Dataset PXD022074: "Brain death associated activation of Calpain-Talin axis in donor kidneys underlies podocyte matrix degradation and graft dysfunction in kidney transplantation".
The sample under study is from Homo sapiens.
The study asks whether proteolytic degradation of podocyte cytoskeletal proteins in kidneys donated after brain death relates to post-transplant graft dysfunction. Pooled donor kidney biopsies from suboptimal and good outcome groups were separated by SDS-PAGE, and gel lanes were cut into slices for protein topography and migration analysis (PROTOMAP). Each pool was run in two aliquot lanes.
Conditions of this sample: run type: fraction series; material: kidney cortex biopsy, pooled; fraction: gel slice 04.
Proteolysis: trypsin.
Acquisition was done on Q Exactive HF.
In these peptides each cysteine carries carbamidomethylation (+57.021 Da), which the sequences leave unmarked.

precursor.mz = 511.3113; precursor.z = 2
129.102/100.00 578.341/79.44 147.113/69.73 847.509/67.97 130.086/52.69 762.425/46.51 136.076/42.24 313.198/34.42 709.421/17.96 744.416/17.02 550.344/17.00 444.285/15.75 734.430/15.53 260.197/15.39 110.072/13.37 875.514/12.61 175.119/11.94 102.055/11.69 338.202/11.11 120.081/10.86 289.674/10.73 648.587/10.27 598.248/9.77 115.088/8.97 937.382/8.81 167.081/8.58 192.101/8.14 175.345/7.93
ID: GVRPPAPSLK
How sure: 99%
Mods: none; Calculated mass: 1020.6080 Da; Intensity explained: 79%; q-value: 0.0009; Organism: Homo sapiens; Order taken from the database: G1-R3, P4-A6
Annotated peaks:
129.102: a2
130.086: y1-NH3
147.113: y1
260.197: y2
289.674: b6²⁺
313.198: b3
338.202: b7²⁺
444.285: y4
550.344: a6
578.341: b6
709.421: y7
734.430: a8
744.416: b8-H2O
762.425: b8
847.509: y8-H2O
875.514: b9